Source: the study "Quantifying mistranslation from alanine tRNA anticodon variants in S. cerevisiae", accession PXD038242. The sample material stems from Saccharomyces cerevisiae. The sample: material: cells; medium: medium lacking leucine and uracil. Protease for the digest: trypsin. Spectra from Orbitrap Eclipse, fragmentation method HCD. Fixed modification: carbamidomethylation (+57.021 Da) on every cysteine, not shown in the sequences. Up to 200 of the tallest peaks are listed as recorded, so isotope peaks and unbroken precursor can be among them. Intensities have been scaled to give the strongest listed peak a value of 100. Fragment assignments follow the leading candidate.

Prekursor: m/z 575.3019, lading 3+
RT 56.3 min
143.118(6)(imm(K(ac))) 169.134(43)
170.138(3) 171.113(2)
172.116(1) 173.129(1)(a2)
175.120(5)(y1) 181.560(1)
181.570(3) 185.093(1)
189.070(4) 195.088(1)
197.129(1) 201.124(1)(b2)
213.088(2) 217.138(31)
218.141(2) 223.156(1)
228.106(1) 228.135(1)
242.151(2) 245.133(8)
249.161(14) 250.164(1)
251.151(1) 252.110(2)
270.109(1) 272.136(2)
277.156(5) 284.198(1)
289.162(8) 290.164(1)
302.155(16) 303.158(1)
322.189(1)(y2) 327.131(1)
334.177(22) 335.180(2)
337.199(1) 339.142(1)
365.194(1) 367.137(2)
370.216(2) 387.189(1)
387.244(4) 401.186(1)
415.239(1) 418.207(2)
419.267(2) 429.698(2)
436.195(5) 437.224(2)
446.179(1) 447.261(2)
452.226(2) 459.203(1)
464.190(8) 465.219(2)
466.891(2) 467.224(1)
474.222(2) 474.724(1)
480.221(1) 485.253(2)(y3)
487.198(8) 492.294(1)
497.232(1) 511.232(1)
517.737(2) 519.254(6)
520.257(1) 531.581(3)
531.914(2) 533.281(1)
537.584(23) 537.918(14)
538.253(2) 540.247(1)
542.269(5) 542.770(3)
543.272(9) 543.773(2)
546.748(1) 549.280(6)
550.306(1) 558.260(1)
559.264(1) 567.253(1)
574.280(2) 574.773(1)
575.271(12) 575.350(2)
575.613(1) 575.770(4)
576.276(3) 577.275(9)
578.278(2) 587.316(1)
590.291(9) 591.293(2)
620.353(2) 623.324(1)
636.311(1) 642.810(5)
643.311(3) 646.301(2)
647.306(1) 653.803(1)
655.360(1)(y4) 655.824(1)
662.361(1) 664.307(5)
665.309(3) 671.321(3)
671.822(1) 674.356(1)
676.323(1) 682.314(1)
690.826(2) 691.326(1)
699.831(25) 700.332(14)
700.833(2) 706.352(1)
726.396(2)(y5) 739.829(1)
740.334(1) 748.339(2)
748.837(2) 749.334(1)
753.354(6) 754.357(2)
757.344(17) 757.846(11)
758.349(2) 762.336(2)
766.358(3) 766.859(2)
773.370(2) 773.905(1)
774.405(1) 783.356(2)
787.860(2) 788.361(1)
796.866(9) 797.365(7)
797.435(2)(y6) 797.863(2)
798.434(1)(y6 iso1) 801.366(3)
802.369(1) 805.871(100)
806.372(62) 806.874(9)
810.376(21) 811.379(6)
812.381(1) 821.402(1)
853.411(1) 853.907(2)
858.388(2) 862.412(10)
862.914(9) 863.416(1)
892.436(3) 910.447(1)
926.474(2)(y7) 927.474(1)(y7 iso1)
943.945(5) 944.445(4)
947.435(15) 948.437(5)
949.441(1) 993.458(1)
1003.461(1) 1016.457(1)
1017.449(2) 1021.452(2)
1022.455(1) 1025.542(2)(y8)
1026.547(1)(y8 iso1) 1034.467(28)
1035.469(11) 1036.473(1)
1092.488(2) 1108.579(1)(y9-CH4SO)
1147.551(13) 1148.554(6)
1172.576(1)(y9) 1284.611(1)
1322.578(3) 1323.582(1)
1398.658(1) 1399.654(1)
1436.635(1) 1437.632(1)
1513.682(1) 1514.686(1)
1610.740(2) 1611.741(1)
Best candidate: LSLTHM[Oxidation]VEAAK[Acetyl]YFR, probability 90%
Elemental formula: C78H122N20O22S | Error: +4.4 ppm | Explained intensity: 3% | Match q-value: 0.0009 | Protein: 5-methyltetrahydropteroyltriglutamate--homocysteine methyltransferase (MET6, P05694) | Residues: 749-762 | Order taken from the database: L1-S2, L3-H5